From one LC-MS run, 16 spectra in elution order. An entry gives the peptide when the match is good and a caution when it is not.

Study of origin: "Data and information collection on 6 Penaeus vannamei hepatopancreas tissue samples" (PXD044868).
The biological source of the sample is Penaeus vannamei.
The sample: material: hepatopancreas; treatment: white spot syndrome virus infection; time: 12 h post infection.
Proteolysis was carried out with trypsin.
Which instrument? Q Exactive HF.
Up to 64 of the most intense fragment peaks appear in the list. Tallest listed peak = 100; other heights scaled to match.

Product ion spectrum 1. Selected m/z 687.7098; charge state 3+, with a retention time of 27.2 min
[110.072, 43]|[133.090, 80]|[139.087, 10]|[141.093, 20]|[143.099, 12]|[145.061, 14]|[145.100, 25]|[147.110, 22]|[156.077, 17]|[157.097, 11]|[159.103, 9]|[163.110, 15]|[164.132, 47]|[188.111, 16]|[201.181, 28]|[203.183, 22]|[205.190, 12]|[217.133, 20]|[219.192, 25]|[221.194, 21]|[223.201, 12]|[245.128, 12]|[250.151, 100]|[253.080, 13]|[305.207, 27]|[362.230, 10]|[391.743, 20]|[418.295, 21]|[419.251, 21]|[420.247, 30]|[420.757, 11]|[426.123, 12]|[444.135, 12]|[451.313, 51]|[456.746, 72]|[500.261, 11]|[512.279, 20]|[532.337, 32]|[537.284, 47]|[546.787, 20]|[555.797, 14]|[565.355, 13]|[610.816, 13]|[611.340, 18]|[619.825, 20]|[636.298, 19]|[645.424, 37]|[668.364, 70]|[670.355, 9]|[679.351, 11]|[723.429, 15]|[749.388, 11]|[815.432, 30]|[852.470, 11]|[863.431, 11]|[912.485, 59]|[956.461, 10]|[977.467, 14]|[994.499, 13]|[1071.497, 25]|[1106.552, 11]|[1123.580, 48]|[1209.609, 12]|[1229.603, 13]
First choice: [iTRAQ8plex]-NIIHGS[Dehydrated]DSVESANK[iTRAQ8plex] [low]; alternatively [iTRAQ8plex]-NIIHGSD[Dehydrated]SVESANK[iTRAQ8plex] [very low]; alternatively [iTRAQ8plex]-NIIHGSDS[Dehydrated]VESANK[iTRAQ8plex] [very low]
Same sequence; the site is what is uncertain.
Interpreted peaks under the best match:
110.072,imm(H)
391.743,b4(2+)
419.251,b1
420.247,b5(2+)
451.313,y1
512.279,b7(2+)
532.337,b2
546.787,b8-H2O(2+)
555.797,b8(2+)
565.355,y2
645.424,b3
723.429,y4
852.470,y5

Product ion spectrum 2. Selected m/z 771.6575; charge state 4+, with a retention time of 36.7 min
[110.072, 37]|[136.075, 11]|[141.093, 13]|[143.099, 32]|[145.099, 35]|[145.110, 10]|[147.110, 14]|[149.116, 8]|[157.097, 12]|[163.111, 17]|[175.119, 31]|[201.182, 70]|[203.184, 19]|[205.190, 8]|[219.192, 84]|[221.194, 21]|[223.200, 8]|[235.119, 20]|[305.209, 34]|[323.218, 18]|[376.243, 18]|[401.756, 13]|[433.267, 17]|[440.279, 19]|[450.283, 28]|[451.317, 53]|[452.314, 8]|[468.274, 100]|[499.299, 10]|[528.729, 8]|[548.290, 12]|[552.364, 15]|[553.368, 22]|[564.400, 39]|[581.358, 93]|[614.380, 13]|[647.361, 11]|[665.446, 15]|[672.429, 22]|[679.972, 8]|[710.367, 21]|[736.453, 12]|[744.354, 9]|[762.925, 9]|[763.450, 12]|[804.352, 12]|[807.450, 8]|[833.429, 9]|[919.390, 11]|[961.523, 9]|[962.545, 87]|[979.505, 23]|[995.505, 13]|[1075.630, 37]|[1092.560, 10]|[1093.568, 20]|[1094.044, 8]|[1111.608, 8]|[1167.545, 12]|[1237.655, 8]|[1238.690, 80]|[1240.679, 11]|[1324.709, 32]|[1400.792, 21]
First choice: [iTRAQ8plex]-QVN[Deamidated]QSLLELHGTASGN[Deamidated]NDPHLTK[iTRAQ8plex] [low]; alternatively [iTRAQ8plex]-QVN[Deamidated]QSLLELHGTASGNN[Deamidated]DPHLTK[iTRAQ8plex] [very low]; alternatively [iTRAQ8plex]-QVN[Deamidated]QSLLELHGTASGNNDPHLTK[iTRAQ8plex] isolated at M+1 [very low]
Interpreted peaks under the best match:
110.072,imm(H)
305.209,tag ion
401.756,y4(2+)
433.267,b1
450.283,y5(2+)
451.317,y1
552.364,y2
647.361,b3
665.446,y3
762.925,b11(2+)

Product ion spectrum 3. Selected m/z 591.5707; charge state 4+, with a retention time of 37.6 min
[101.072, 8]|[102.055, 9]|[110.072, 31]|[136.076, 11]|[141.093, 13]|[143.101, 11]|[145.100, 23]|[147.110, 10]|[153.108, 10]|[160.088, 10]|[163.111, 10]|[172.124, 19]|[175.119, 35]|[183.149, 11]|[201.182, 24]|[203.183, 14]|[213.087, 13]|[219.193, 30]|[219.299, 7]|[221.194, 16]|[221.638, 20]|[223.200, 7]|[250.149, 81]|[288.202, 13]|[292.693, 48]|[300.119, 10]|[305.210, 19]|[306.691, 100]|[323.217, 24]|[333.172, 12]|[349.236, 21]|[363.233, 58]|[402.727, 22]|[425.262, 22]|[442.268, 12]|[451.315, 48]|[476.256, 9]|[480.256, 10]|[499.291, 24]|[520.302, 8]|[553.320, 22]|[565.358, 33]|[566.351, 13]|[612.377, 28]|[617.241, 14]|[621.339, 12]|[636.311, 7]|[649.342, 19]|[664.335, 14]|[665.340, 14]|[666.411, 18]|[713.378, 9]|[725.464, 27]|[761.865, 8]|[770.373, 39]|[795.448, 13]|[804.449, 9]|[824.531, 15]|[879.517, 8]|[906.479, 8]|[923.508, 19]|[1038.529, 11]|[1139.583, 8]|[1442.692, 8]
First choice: [iTRAQ8plex]-HGLLVPN[Deamidated]STTDQELQHIR [fairly high]
Interpreted peaks:
101.072,imm(Q)
102.055,imm(E)
110.072,imm(H)
175.119,y1
213.087,int. PN[Deamidated]
221.638,b1(2+)
250.149,b2(2+)
288.202,y2
300.119,int. PN[Deamidated]S
306.691,b3(2+)
363.233,b4(2+)
425.262,y3
442.268,b1
499.291,b2
553.320,y4
612.377,b3
617.241,int. PN[Deamidated]STTD
664.335,y11(2+)
666.411,y5
725.464,b4
761.865,y13-NH3(2+)
770.373,y13(2+)
795.448,y6
824.531,b5
906.479,y7-NH3
923.508,y7
1038.529,y8
1139.583,y9
1442.692,y12

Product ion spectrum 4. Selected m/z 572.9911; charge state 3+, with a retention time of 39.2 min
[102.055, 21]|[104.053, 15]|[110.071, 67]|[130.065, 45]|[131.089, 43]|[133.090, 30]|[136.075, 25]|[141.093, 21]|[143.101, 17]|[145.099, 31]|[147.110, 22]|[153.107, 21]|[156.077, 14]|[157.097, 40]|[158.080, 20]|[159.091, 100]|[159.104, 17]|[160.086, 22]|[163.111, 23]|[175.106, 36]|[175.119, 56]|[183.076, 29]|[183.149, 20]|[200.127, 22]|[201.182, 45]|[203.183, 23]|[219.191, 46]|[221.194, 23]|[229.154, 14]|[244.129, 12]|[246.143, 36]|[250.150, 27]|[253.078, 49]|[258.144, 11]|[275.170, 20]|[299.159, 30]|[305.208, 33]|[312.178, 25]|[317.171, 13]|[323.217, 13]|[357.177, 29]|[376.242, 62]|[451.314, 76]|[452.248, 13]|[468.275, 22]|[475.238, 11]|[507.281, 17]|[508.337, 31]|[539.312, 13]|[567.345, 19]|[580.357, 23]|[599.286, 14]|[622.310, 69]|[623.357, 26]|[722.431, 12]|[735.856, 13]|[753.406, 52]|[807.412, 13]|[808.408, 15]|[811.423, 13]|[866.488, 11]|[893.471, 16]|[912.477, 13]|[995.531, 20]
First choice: [iTRAQ8plex]-YVADIEVDGK[iTRAQ8plex] [high]
Interpreted peaks:
102.055,imm(E)
136.075,imm(Y)
305.208,tag ion
451.314,y1
468.275,b1
508.337,y2
567.345,b2
623.357,y3
722.431,y4
753.406,b4
866.488,b5
995.531,b6

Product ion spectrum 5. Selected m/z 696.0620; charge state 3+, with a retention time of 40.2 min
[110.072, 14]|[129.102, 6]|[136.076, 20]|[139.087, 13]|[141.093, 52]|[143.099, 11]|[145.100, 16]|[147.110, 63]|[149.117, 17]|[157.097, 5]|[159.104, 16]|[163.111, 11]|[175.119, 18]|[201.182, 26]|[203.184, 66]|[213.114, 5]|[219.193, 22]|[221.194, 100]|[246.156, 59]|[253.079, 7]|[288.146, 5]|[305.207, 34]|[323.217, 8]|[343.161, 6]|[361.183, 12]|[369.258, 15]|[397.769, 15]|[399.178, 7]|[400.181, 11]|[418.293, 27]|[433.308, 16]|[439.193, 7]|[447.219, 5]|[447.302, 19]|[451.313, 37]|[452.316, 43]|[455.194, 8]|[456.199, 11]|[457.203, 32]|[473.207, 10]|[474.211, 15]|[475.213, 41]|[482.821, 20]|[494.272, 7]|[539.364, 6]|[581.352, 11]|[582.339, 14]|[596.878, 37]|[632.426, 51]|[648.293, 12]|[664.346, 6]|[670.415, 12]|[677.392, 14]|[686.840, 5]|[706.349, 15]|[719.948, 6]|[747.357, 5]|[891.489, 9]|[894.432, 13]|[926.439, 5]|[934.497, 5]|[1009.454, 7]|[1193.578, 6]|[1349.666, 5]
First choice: [iTRAQ8plex]-K[iTRAQ8plex]GVAIN[Deamidated]FVTADDAR [high]
Interpreted peaks:
175.119,y1
246.156,y2
361.183,y3
369.258,b1(2+)
397.769,b2(2+)
447.219,int. AIN[Deamidated]F
447.302,b3(2+)
482.821,b4(2+)
539.364,b5(2+)
596.878,b6(2+)
648.293,y6
670.415,b7(2+)
719.948,b8(2+)
747.357,y7
894.432,y8
1009.454,y9
1193.578,y11
1349.666,y13

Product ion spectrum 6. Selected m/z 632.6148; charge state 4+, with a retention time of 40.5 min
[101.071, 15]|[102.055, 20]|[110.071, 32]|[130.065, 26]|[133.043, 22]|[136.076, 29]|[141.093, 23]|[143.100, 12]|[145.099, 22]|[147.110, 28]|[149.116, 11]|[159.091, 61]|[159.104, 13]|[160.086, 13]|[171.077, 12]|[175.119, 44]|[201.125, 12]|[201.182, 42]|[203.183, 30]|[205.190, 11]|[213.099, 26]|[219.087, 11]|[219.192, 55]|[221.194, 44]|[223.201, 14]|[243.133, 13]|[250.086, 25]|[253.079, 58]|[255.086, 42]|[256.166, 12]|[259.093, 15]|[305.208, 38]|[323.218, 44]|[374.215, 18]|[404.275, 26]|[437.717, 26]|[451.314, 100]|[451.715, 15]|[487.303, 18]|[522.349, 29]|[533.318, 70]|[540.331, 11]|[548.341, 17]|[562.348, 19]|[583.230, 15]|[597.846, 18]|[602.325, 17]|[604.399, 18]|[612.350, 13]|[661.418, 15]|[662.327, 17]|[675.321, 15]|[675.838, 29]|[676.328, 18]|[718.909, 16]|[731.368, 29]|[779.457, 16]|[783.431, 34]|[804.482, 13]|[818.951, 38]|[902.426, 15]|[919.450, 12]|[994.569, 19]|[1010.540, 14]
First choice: [iTRAQ8plex]-N[Deamidated]K[iTRAQ8plex]LNDLEEALQQAK[iTRAQ8plex] [low]; alternatively [iTRAQ8plex]-NK[iTRAQ8plex]LN[Deamidated]DLEEALQQAK[iTRAQ8plex] [low]
Same sequence; the site is what is uncertain.
Interpreted peaks under the best match:
101.071,imm(Q)
102.055,imm(E)
305.208,tag ion
451.314,y1
522.349,y2
540.331,b4(2+)
597.846,b5(2+)
602.325,y8-NH3(2+)
718.909,b7(2+)
783.431,b8(2+)
818.951,b9(2+)

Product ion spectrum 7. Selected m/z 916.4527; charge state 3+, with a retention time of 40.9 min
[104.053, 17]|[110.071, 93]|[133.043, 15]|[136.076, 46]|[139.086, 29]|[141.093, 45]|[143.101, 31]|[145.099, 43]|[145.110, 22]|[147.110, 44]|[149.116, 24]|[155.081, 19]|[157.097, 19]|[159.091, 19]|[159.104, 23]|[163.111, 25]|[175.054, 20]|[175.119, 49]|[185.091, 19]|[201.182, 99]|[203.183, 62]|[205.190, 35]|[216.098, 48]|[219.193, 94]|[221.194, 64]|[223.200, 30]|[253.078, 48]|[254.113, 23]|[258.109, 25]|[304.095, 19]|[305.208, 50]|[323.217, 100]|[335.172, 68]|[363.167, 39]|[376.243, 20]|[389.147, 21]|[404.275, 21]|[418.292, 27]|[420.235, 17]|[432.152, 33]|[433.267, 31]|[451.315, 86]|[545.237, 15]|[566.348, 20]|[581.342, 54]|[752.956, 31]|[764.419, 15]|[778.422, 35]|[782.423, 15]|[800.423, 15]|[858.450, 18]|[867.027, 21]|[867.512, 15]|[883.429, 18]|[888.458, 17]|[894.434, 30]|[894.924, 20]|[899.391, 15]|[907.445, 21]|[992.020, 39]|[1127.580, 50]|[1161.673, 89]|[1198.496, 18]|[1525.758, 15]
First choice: TGGFMPSSPGLGMHVEIRDPDDK[iTRAQ8plex] [fairly high]
Interpreted peaks:
104.053,imm(M)
110.071,imm(H)
216.098,b3
335.172,a4
363.167,b4
451.315,y1
566.348,y2
764.419,y10(2+)
778.422,y4
858.450,y12(2+)
992.020,y15(2+)
1127.580,y18(2+)

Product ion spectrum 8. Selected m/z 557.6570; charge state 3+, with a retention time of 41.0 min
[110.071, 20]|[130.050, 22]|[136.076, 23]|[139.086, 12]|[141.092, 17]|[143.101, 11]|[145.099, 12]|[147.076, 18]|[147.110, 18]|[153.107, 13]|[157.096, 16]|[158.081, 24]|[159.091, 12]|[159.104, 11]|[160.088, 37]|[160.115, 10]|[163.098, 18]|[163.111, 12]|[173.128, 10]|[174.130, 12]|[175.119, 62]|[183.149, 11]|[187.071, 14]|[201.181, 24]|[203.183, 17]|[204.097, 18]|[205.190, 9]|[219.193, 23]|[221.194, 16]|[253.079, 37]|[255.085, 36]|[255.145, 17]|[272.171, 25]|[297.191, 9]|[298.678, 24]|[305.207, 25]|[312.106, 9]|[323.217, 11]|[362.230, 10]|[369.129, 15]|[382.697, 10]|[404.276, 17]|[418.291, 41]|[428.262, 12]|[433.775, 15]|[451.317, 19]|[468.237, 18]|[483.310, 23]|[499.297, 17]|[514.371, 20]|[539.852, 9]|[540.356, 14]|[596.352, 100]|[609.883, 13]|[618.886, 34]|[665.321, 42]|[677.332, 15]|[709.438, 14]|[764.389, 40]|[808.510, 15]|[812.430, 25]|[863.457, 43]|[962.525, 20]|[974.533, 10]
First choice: [iTRAQ8plex]-GC[Propionamide]EVVVIPAGVPR [medium]
Interpreted peaks:
175.119,y1
255.145,y2-NH3
272.171,y2
298.678,y6(2+)
362.230,b1
428.262,y4
499.297,y5
596.352,y6
665.321,b3
709.438,y7
764.389,b4
863.457,b5
962.525,b6

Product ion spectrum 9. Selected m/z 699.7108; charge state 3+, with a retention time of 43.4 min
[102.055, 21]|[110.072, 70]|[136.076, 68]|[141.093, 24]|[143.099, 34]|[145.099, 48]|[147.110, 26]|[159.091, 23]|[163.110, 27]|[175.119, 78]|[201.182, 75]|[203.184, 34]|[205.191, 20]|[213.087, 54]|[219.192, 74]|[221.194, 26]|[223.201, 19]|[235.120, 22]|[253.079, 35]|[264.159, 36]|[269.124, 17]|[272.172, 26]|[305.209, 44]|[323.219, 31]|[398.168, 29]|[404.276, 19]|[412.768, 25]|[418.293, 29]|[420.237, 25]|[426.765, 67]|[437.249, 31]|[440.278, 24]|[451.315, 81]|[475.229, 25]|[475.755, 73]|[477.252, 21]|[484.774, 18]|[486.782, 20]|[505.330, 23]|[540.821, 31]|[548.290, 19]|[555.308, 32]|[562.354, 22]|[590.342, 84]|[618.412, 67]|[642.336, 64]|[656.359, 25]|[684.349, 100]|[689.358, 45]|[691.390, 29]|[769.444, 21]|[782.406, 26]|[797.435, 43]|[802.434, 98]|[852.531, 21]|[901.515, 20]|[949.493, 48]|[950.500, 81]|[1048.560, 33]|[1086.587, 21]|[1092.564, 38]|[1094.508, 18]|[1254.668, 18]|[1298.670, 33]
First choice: [iTRAQ8plex]-SYQ[Deamidated]LPDGQVITIGNER isolated at M+2 [fairly high]
Interpreted peaks:
102.055,imm(E)
136.076,imm(Y)
175.119,y1
398.168,int. PDGQ
475.229,y4
555.308,b2
656.359,a3
684.349,b3
689.358,y6
769.444,a4
797.435,b4
802.434,y7
901.515,y8
1086.587,y10
1298.670,y12

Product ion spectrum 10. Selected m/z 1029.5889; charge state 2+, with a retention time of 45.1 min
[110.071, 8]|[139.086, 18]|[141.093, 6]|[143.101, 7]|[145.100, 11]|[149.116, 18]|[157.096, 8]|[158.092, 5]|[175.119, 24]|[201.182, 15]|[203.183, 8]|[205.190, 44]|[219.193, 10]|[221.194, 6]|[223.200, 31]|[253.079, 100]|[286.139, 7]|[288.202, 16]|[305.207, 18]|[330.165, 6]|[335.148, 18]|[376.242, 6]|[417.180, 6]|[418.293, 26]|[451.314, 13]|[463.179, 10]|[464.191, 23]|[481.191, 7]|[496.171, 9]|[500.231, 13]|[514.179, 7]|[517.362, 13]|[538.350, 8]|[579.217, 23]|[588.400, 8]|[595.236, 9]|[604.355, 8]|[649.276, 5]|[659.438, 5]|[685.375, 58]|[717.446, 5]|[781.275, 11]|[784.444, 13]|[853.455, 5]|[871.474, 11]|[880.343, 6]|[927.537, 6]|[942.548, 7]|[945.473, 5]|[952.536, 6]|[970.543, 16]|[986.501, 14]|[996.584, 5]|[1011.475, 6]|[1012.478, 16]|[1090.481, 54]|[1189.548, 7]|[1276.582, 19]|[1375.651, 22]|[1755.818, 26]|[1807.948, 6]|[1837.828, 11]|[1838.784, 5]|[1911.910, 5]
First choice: [iTRAQ8plex]-IVAAGTGEFEAGISK[iTRAQ8plex] [medium]
Interpreted peaks:
418.293,b1
451.314,y1
517.362,b2
538.350,y2
588.400,b3
659.438,b4

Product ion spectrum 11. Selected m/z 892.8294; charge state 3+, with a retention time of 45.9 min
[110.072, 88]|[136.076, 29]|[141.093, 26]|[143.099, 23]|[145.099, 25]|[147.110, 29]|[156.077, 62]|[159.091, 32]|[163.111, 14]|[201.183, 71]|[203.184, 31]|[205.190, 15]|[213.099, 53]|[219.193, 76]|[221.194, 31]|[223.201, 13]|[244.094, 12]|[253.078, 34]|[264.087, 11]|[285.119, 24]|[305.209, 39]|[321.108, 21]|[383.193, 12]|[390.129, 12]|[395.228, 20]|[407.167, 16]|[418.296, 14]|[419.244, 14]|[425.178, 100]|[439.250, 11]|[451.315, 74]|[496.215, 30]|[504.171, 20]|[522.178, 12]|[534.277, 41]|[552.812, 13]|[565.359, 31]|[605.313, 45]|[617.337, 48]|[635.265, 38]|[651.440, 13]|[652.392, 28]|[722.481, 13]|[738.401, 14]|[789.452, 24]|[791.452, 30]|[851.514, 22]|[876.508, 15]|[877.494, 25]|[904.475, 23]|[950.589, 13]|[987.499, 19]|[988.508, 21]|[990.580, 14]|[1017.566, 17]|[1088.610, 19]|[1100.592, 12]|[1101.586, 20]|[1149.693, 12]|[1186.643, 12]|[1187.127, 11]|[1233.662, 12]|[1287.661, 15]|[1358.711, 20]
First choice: K[iTRAQ8plex]LESDINELEIALDHSNK[iTRAQ8plex] [medium]; alternatively [iTRAQ8plex]-KLESDINELEIALDHSNK[iTRAQ8plex] [very low]
Same sequence; the site is what is uncertain.
Interpreted peaks under the best match:
110.072,imm(H)
395.228,y4(2+)
439.250,b5(2+)
451.315,y1
552.812,b7(2+)
565.359,y2
617.337,b8(2+)
652.392,y3
738.401,b10(2+)
789.452,y4
877.494,b5
904.475,y5
990.580,b6
1017.566,y6
1088.610,y7
1233.662,b8

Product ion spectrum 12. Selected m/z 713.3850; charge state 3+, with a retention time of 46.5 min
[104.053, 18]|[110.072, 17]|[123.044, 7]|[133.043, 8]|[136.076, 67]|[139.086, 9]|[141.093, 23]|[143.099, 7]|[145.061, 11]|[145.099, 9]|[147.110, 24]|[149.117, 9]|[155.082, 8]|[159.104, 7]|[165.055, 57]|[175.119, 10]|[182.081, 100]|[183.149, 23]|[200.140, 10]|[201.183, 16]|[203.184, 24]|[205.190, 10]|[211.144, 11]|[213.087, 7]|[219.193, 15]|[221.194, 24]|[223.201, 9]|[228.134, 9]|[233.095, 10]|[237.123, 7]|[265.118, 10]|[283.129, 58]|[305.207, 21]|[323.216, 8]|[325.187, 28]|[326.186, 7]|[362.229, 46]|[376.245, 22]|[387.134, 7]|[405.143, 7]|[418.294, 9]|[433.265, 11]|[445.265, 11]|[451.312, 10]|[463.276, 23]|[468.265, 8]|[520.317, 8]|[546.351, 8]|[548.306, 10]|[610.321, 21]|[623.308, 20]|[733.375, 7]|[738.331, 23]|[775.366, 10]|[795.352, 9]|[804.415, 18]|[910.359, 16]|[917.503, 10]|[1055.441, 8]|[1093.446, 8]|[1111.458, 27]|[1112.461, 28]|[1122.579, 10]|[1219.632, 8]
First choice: [iTRAQ8plex]-AANN[Deamidated]GALPPDLSYITSAR isolated at M+2 [low]; alternatively [iTRAQ8plex]-AAN[Deamidated]NGALPPDLSYITSAR isolated at M+2 [very low]
Interpreted peaks under the best match:
136.076,imm(Y)
175.119,y1
376.245,b1
610.321,y11(2+)
733.375,b5
804.415,b6
917.503,b7
1122.579,y10
1219.632,y11

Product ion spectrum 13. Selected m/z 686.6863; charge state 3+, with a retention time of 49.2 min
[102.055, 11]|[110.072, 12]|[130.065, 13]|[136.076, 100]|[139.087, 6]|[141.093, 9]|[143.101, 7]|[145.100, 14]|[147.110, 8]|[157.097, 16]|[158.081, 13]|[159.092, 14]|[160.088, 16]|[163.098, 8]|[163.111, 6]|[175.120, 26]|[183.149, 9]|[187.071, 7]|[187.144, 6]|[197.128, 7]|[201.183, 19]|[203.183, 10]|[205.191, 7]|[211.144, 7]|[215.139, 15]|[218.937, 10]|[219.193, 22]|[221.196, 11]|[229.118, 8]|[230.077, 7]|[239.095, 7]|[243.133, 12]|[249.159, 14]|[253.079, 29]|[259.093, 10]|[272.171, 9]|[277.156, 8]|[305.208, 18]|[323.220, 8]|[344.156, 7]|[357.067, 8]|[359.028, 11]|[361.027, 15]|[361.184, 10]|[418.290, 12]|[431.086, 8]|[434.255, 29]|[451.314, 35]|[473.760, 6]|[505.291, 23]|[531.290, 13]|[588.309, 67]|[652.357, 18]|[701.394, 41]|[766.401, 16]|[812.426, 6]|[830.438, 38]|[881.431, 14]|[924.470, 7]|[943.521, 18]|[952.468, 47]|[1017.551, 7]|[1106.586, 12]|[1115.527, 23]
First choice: [iTRAQ8plex]-EAFNN[Deamidated]AYLELGGLGER [fairly high]
Interpreted peaks:
102.055,imm(E)
136.076,imm(Y)
175.120,y1
187.071,int. N[Deamidated]A
215.139,int. LE-CO
230.077,int. NN[Deamidated]
243.133,int. LE
249.159,int. YL-CO
277.156,int. YL
344.156,y3-NH3
361.184,y3
434.255,b1
505.291,b2
531.290,y5
588.309,y6
652.357,b3
701.394,y7
766.401,b4
812.426,y8-H2O
830.438,y8
881.431,b5
924.470,a6
943.521,y9
952.468,b6
1106.586,y10
1115.527,b7

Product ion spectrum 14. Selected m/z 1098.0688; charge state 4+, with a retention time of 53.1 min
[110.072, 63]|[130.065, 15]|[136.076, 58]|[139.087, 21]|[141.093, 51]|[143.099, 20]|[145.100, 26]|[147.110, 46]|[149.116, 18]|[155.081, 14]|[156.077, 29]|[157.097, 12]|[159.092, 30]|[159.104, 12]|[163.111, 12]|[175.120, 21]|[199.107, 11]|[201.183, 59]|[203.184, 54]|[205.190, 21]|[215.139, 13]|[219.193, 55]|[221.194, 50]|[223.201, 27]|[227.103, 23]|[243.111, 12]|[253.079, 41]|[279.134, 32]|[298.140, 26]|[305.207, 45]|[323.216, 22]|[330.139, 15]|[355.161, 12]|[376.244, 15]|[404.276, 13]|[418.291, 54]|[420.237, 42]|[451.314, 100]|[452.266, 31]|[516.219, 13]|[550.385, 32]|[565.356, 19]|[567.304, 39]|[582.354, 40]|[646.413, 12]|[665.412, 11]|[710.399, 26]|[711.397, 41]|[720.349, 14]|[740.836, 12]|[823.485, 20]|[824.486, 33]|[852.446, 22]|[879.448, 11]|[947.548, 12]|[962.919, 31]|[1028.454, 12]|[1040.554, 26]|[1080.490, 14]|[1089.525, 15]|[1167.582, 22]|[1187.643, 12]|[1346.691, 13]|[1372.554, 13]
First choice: [iTRAQ8plex]-DIITAEHFN[Deamidated]SMK[iTRAQ8plex]DDSIVC[Carbamidomethyl]NIGHFDIEIDVK[iTRAQ8plex] [low]; alternatively [iTRAQ8plex]-DIITAEHFNSMK[iTRAQ8plex]DDSIVC[Carbamidomethyl]NIGHFDIEIDVK[iTRAQ8plex] isolated at M+1 [very low]; alternatively [iTRAQ8plex]-DIITAEHFNSMK[iTRAQ8plex]DDSIVC[Carbamidomethyl]N[Deamidated]IGHFDIEIDVK[iTRAQ8plex] [very low]
The extra dalton could be deamidation or an isotope peak.
Interpreted peaks under the best match:
110.072,imm(H)
420.237,b1
451.314,y1
550.385,y2
646.413,b3
665.412,y3
710.399,y9(2+)
947.548,b6
1346.691,b9

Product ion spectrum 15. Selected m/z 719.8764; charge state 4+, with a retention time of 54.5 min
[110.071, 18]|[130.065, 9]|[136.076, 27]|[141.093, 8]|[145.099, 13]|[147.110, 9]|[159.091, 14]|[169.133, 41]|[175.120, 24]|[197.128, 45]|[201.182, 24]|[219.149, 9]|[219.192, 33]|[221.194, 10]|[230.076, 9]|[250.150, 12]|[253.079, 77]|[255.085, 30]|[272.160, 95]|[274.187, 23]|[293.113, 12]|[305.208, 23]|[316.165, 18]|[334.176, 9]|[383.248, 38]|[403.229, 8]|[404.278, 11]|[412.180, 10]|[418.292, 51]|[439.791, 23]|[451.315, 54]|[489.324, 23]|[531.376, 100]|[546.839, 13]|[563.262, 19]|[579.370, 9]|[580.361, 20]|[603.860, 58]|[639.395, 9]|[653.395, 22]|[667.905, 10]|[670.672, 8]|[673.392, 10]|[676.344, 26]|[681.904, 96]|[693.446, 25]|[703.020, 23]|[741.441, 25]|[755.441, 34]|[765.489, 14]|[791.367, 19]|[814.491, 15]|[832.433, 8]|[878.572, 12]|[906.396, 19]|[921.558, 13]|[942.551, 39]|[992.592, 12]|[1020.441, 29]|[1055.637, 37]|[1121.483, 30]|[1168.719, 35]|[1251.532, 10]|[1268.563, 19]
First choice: [iTRAQ8plex]-LLPHIVN[Deamidated]NVGFVFTNDDLC[Carbamidomethyl]EVR [fairly high]; alternatively [iTRAQ8plex]-LLPHIVNN[Deamidated]VGFVFTNDDLC[Carbamidomethyl]EVR [very low]
Same sequence; the site is what is uncertain.
Interpreted peaks under the best match:
110.071,imm(H)
175.120,y1
230.076,int. N[Deamidated]N
274.187,y2
383.248,b4(2+)
403.229,y3
418.292,b1
439.791,b5(2+)
489.324,b6(2+)
531.376,b2
546.839,b7(2+)
563.262,y4
603.860,b8(2+)
653.395,b9(2+)
673.392,b10-NH3(2+)
676.344,y5
681.904,b10(2+)
755.441,b11(2+)
765.489,b4
791.367,y6
878.572,b5
906.396,y7
1020.441,y8
1121.483,y9
1251.532,y10-NH3
1268.563,y10

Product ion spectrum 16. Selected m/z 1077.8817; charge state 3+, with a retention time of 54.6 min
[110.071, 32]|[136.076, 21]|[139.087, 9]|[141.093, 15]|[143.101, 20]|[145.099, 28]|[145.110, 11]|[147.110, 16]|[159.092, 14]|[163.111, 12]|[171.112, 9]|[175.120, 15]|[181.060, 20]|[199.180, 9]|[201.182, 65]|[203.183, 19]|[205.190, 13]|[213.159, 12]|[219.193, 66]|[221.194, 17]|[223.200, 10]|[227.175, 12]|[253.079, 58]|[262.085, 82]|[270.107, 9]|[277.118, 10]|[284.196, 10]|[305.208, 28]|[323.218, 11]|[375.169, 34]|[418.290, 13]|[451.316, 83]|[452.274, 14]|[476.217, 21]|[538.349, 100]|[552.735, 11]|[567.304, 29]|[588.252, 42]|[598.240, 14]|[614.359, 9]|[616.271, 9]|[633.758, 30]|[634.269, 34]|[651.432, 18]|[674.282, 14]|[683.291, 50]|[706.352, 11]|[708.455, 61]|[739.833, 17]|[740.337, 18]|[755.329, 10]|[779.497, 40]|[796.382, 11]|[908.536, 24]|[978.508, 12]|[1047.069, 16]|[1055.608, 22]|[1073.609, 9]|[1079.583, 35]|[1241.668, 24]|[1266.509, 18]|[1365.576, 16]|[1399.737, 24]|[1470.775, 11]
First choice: NM[Oxidation]ITGTSQADC[Carbamidomethyl]AVLIVAAGTGEFEAGISK[iTRAQ8plex] [high]
Interpreted peaks:
262.085,b2
284.196,int. AVL
375.169,b3
451.316,y1
476.217,b4
538.349,y2
616.271,b6-H2O
651.432,y3
708.455,y4
779.497,y5
908.536,y6
1055.608,y7
1241.668,y9
1266.509,b12
1365.576,b13
1399.737,y11
1470.775,y12